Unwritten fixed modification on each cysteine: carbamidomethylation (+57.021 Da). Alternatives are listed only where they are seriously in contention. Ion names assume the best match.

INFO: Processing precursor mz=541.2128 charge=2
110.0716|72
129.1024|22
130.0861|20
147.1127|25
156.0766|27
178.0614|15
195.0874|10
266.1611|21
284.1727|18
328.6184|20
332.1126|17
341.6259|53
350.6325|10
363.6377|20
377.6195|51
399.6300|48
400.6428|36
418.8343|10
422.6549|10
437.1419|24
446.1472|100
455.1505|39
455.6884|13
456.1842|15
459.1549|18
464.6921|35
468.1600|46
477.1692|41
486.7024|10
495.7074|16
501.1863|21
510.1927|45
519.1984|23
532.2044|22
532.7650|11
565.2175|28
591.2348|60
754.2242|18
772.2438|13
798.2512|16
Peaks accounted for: none
Matches: unknown

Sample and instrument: The biological material was derived from Salmo salar. Sample conditions: material: blood serum. Enzyme: trypsin. Spectra were recorded on Q Exactive using HCD fragmentation.